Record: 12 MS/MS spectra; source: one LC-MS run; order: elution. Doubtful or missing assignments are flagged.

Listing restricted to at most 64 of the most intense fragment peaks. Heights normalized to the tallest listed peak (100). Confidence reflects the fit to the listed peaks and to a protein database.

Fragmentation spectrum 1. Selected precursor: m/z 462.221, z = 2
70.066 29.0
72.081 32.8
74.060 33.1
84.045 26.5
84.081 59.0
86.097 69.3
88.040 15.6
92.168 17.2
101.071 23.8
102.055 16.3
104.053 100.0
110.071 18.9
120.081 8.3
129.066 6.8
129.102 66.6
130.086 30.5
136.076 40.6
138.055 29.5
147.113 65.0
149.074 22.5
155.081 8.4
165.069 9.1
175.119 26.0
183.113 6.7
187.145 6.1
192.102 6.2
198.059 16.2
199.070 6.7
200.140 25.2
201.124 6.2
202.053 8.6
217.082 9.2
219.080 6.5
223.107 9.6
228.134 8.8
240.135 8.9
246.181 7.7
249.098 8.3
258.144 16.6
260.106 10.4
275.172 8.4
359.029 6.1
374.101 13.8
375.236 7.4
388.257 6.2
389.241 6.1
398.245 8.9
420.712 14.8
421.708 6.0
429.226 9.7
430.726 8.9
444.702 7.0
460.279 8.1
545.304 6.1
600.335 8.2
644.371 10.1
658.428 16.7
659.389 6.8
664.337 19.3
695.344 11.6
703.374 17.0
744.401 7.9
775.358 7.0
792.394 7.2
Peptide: MQEM[+15.9949]LQK
Confidence: 99%
Mods: oxidation on M4
Calculated monoisotopic mass: 922.4252 Da
Taxon: Mus musculus
Peak identities: 84.045 [immonium E-H2O]; 84.081 [immonium K-NH3]; 86.097 [immonium L/I]; 101.071 [immonium Q]; 102.055 [immonium E]; 104.053 [immonium M]; 129.102 [y(1)-H2O+]; 130.086 [y(1)-NH3+]; 147.113 [y(1)+]; 258.144 [y(2)-NH3+]; 260.106 [b(2)+]; 275.172 [y(2)+]; 388.257 [y(3)+]; 600.335 [y(5)-CH4SO+]; 664.337 [y(5)+]; 775.358 [y(6)-NH3+]; 792.394 [y(6)+]

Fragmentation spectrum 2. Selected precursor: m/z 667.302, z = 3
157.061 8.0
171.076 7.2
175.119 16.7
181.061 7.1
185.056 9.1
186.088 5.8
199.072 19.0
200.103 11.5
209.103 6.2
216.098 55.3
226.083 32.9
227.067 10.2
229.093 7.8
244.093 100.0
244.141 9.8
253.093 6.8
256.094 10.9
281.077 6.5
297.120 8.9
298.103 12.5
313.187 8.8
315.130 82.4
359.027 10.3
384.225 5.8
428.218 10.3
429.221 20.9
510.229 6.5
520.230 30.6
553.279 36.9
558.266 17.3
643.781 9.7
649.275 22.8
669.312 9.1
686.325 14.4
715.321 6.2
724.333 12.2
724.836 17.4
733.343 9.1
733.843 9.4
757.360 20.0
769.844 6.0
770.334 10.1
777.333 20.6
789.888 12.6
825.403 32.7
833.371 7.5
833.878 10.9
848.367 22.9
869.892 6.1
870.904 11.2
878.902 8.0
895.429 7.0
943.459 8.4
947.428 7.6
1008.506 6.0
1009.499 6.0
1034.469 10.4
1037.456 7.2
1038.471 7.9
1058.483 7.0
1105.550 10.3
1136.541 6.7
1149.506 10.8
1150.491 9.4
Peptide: NEAIQAAH[+15.9949]DSVAQEGQC[+57.0215]R
Confidence: 35%
Other possibilities: another sequence or form, probability 65%
Peak identities: 175.119 [y(1)+]; 186.088 [internal-GQ]; 200.103 [internal-QA]; 216.098 [a(2)+]; 226.083 [b(2)-H2O+]; 227.067 [b(2)-NH3+]; 244.093 [b(2)+]; 297.120 [b(3)-H2O+]; 298.103 [b(3)-NH3+]; 313.187 [internal-AIQ]; 315.130 [b(3)+]; 384.225 [internal-AIQA]; 428.218 [b(4)+]; 520.230 [y(4)+]; 649.275 [y(5)+]; 777.333 [y(6)+]; 833.371 [b(16)++]; 833.878 [b(16)++ 13C]; 848.367 [y(7)+]; 869.892 [y(16)-H2O++]; 878.902 [y(16)++]; 947.428 [y(8)+]; 1034.469 [y(9)+]; 1149.506 [y(10)+]

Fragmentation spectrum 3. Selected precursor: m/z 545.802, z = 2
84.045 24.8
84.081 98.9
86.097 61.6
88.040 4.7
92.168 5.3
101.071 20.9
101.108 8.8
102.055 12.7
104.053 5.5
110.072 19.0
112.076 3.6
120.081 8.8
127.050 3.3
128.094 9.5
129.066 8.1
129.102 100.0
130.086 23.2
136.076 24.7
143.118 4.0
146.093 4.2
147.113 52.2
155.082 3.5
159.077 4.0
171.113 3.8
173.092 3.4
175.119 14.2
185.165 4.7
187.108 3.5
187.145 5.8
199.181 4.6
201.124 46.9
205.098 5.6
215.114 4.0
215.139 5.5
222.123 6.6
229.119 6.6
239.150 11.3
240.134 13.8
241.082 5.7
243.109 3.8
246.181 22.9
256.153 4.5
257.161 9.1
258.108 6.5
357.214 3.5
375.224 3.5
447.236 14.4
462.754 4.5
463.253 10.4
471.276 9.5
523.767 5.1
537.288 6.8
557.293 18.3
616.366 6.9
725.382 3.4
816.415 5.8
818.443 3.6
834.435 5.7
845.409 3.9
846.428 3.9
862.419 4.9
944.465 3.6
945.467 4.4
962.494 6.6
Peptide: KQW[+31.9898]LQEVK
Confidence: 90%
Mods: dioxidation on W3
Calculated monoisotopic mass: 1089.5819 Da
Taxon: Mus musculus
Peak identities: 84.045 [immonium E-H2O]; 84.081 [immonium K-NH3]; 86.097 [immonium L/I]; 101.071 [immonium Q]; 101.108 [a(1)+]; 102.055 [immonium E]; 129.102 [y(1)-H2O+]; 130.086 [y(1)-NH3+]; 147.113 [y(1)+]; 239.150 [b(2)-H2O+]; 240.134 [b(2)-NH3+]; 246.181 [y(2)+]; 257.161 [b(2)+]; 357.214 [y(3)-H2O+]; 375.224 [y(3)+]; 447.236 [a(3)+]; 537.288 [prec-NH3++]; 616.366 [y(5)+]; 834.435 [y(6)+]; 845.409 [b(6)+]; 945.467 [y(7)-NH3+]; 962.494 [y(7)+]

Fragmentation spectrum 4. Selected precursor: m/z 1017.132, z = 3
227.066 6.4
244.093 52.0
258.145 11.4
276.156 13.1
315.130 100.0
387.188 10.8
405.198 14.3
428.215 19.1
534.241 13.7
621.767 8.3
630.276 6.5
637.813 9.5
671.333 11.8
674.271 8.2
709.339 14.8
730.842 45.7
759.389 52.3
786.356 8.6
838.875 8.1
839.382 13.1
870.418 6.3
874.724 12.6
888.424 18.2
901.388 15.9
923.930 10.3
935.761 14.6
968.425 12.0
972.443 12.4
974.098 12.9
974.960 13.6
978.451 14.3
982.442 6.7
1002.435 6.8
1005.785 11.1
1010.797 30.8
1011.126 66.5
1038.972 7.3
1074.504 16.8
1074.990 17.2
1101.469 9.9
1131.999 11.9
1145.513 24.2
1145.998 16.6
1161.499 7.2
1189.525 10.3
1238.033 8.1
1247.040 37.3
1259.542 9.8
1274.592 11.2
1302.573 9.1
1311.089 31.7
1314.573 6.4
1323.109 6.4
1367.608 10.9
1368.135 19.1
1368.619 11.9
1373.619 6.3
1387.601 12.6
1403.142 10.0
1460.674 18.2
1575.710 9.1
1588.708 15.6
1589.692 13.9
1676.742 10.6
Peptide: unidentified

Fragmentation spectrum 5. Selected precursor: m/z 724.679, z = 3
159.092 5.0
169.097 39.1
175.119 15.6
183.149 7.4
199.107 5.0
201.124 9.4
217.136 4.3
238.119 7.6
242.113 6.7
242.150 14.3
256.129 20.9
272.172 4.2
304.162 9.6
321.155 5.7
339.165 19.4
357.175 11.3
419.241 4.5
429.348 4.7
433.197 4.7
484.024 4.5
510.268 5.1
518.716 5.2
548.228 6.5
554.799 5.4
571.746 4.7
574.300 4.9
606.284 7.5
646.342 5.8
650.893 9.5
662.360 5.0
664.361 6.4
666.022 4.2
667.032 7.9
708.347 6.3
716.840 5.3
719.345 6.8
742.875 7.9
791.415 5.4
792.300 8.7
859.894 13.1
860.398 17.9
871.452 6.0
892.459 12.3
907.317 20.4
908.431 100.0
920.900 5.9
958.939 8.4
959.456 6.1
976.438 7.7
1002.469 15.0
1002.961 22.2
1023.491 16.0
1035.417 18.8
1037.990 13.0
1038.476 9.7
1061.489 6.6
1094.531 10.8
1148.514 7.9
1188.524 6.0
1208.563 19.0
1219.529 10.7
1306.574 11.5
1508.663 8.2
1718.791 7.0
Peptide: PASTPPIMASAIKDEDDEER
Confidence: 99%
Mods: none
Calculated monoisotopic mass: 2171.0052 Da
Taxon: Mus musculus
Peak identities: 169.097 [b(2)+]; 175.119 [y(1)+]; 199.107 [internal-TP]; 238.119 [b(3)-H2O+]; 256.129 [b(3)+]; 304.162 [y(2)+]; 339.165 [b(4)-H2O+]; 357.175 [b(4)+]; 433.197 [y(3)+]; 548.228 [y(4)+]; 664.361 [b(7)+]; 792.300 [y(6)+]; 859.894 [y(15)++]; 860.398 [y(15)++ 13C]; 907.317 [y(7)+]; 908.431 [y(16)++]; 958.939 [y(17)++]; 1002.469 [y(18)++]; 1035.417 [y(8)+]; 1037.990 [y(19)++]; 1148.514 [y(9)+]; 1219.529 [y(10)+]; 1306.574 [y(11)+]; 1508.663 [y(13)+]; 1718.791 [y(15)+]

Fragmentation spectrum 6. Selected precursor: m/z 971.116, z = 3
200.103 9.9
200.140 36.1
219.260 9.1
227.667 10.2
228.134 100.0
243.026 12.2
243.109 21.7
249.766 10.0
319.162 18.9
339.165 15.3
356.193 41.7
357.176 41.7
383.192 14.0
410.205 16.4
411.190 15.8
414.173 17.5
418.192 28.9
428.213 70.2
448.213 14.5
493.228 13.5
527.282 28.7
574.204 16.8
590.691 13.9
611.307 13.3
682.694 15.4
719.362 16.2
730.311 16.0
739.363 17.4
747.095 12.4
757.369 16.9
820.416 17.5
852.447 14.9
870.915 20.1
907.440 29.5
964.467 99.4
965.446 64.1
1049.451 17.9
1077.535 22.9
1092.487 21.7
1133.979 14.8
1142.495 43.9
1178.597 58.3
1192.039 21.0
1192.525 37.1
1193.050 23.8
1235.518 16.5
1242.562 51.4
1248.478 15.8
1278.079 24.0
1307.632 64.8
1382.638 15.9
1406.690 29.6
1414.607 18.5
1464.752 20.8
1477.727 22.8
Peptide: DN[+0.9840]C[+57.0215]SEGQNVTVTKAALEEGSVLSC[+57.0215]WR
Confidence: 30%
Other possibilities: DNC[+57.0215]SEGQNVTVTKAALEEGSVLSC[+57.0215]WR with an M+1 precursor, probability 15%; DNC[+57.0215]SEGQN[+0.9840]VTVTKAALEEGSVLSC[+57.0215]WR, probability 15%; another sequence or form, probability 40%
Deamidation and a 13C precursor both add about 1 Da.
Peak identities, assuming the first: 739.363 [y(13)++]; 820.416 [y(6)+]; 907.440 [y(7)+]; 964.467 [y(8)+]; 965.446 [prec-NH3+++]; 1406.690 [y(12)+]; 1477.727 [y(13)+]

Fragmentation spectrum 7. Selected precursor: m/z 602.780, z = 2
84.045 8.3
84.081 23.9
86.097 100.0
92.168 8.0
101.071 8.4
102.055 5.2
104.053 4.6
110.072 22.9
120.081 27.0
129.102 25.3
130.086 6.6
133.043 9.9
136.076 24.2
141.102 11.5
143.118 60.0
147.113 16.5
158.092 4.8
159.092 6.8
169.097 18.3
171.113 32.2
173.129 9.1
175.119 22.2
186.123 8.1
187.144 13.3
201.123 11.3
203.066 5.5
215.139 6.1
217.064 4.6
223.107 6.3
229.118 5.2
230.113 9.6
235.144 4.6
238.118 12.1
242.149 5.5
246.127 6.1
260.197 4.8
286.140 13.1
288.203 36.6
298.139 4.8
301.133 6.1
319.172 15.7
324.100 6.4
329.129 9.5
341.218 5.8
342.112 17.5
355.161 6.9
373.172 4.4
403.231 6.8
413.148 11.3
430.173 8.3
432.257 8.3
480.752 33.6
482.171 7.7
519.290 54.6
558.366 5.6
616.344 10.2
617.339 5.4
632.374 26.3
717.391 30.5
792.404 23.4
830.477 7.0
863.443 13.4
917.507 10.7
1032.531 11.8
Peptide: C[+39.9949]TPAC[+57.0215]ISLGSR
Confidence: 75%
Other possibilities: another sequence or form, probability 25%
Peak identities: 86.097 [immonium L/I]; 133.043 [immonium C(cam)]; 158.092 [y(1)-NH3+]; 175.119 [y(1)+]; 217.064 [a(2)+]; 319.172 [y(3)+]; 324.100 [b(3)-H2O+]; 329.129 [internal-PAC[+57.0215]]; 342.112 [b(3)+]; 413.148 [b(4)+]; 430.173 [internal-TPAC[+57.0215]]; 432.257 [y(4)+]; 480.752 [y(9)++]; 519.290 [y(5)+]; 632.374 [y(6)+]; 792.404 [y(7)+]; 863.443 [y(8)+]

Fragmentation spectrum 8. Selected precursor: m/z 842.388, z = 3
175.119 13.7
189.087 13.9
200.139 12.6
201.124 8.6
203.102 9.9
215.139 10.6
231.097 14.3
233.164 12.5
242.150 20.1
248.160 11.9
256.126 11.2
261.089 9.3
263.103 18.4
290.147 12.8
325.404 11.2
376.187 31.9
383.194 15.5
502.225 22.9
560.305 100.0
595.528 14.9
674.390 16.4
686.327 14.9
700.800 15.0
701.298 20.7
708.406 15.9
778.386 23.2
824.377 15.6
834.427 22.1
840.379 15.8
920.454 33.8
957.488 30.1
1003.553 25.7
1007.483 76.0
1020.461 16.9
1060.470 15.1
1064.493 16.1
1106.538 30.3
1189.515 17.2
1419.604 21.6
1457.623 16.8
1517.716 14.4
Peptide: SESTFEHQ[+0.9840]LETEVSSC[+57.0215]LPGTSAK
Confidence: 75%
Other possibilities: another sequence or form, probability 25%
Peak identities: 189.087 [a(2)+]; 200.139 [y(2)-H2O+]; 201.124 [y(2)-NH3+]; 560.305 [y(6)+]; 701.298 [b(12)-H2O++]; 920.454 [y(9)+]; 1007.483 [y(10)+]; 1060.470 [b(9)+]; 1106.538 [y(11)+]; 1189.515 [b(10)+]; 1419.604 [b(12)+]

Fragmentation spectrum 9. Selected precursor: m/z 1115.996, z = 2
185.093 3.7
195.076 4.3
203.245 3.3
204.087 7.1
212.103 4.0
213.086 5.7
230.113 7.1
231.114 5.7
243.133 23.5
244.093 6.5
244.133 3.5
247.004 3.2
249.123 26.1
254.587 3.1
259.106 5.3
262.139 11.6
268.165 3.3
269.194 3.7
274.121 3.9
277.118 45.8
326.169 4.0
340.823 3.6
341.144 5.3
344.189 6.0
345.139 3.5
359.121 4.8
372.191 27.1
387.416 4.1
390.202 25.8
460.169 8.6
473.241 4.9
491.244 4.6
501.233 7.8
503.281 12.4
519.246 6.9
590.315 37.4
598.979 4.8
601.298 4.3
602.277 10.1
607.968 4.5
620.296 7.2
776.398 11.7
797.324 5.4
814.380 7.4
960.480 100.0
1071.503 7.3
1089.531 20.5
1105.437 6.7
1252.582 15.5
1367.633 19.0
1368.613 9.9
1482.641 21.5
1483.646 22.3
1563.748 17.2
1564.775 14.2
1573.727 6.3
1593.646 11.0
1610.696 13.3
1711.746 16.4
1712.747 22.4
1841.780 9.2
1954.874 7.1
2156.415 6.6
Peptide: EFLETQDDYEPSWSLQDK with an M+1 precursor
Confidence: 80%
Other possibilities: EFLETQ[+0.9840]DDYEPSWSLQDK, probability 5%
Deamidation and a 13C precursor both add about 1 Da.
Taxon: Mus musculus
Peak identities, assuming the first: 185.093 [internal-PS]; 212.103 [internal-TQ-H2O]; 230.113 [internal-TQ]; 243.133 [internal-LE]; 244.093 [internal-QD]; 244.133 [y(2)-H2O+]; 249.123 [a(2)+]; 259.106 [b(2)-H2O+]; 262.139 [y(2)+]; 274.121 [internal-SW]; 277.118 [b(2)+]; 345.139 [internal-TQD]; 359.121 [internal-QDD]; 372.191 [b(3)-H2O+]; 390.202 [b(3)+]; 460.169 [internal-TQDD]; 501.233 [b(4)-H2O+]; 503.281 [y(4)+]; 519.246 [b(4)+]; 590.315 [y(5)+]; 602.277 [b(5)-H2O+]; 620.296 [b(5)+]; 776.398 [y(6)+]; 960.480 [y(8)+]; 1071.503 [y(9)-H2O+]; 1089.531 [y(9)+]; 1252.582 [y(10)+]; 1482.641 [y(12)+]; 1483.646 [y(12)+ 13C]; 1610.696 [y(13)+]; 1711.746 [y(14)+]; 1712.747 [y(14)+ 13C]

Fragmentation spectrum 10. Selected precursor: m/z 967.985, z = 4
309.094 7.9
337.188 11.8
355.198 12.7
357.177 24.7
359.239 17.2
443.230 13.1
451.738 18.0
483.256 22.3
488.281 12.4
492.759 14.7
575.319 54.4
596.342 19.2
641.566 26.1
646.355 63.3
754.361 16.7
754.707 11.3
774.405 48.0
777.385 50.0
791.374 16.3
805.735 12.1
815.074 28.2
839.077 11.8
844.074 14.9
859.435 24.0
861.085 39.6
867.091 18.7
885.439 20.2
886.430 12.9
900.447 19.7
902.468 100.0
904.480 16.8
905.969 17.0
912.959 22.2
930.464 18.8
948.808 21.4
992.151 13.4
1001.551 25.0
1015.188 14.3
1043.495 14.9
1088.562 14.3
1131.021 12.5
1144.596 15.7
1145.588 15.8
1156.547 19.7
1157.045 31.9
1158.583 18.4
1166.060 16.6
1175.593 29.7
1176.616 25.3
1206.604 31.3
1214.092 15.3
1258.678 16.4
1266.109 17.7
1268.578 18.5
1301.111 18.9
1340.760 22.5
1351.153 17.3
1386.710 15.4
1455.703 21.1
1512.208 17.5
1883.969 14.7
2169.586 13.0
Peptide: YSPGSLQILDQLQLPEHC[+57.0215]HYEALSSVQQASEAIR with an M+1 precursor
Confidence: 70%
Other possibilities: YSPGSLQILDQLQ[+0.9840]LPEHC[+57.0215]HYEALSSVQQASEAIR, probability 5%; YSPGSLQILDQ[+0.9840]LQLPEHC[+57.0215]HYEALSSVQQASEAIR, probability 5%; another sequence or form, probability 20%
Taxon: Mus musculus
Peak identities, assuming the first: 355.198 [internal-PGSL]; 357.177 [internal-LDQ]; 359.239 [y(3)+]; 443.230 [y(8)-NH3++]; 451.738 [y(8)++]; 483.256 [internal-PGSLQ]; 488.281 [y(4)+]; 492.759 [y(9)-NH3++]; 575.319 [y(5)+]; 596.342 [internal-PGSLQI]; 646.355 [y(6)+]; 774.405 [y(7)+]; 885.439 [y(8)-NH3+]; 886.430 [y(16)-NH3++]; 902.468 [y(8)+]; 1001.551 [y(9)+]; 1043.495 [y(18)++]; 1088.562 [y(10)+]; 1156.547 [y(20)++]; 1157.045 [y(20)++ 13C]; 1158.583 [y(11)-NH3+]; 1175.593 [y(11)+]; 1206.604 [y(32)+++]; 1268.578 [y(22)-NH3++]

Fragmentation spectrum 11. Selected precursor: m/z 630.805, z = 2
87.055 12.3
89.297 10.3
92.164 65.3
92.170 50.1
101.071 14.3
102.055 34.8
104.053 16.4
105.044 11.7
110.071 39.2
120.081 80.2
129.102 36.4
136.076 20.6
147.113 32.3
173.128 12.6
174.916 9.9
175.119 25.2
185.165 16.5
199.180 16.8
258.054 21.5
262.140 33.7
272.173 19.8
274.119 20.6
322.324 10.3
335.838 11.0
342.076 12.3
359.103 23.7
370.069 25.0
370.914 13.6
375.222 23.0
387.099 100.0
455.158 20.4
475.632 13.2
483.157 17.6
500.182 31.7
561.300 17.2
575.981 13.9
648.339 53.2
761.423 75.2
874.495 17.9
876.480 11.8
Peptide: C[+57.0215]N[-17.0265]EIISWLDK
Confidence: 75%
Other possibilities: another sequence or form, probability 25%
Peak identities: 102.055 [immonium E]; 129.102 [y(1)-H2O+]; 147.113 [y(1)+]; 258.054 [b(2)+]; 262.140 [y(2)+]; 274.119 [internal-SW]; 359.103 [a(3)+]; 370.069 [b(3)-NH3+]; 375.222 [y(3)+]; 387.099 [b(3)+]; 483.157 [b(4)-NH3+]; 500.182 [b(4)+]; 561.300 [y(4)+]; 648.339 [y(5)+]; 761.423 [y(6)+]; 874.495 [y(7)+]

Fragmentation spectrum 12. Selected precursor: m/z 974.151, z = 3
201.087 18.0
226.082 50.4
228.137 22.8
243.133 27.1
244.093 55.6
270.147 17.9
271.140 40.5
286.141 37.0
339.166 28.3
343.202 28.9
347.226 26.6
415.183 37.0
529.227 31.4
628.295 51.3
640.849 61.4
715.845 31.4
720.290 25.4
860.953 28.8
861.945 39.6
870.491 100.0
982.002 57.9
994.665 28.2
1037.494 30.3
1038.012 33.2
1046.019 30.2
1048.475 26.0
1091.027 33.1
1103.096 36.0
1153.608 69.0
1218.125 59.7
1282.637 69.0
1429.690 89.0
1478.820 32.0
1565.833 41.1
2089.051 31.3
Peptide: ENLEETLQ[+0.9840]LEIENC[+57.0215]KEEIASISSLK
Confidence: 75%
Other possibilities: another sequence or form, probability 25%
Peak identities: 226.082 [b(2)-H2O+]; 244.093 [b(2)+]; 339.166 [b(3)-H2O+]; 347.226 [y(3)+]; 860.953 [y(15)++]; 982.002 [y(17)++]; 1038.012 [y(18)-NH3++]; 1153.608 [y(20)++]; 1218.125 [y(21)++]; 1282.637 [y(22)++]

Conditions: Sample origin: Mus musculus. Digested with trypsin. Setup: Q Exactive, HCD.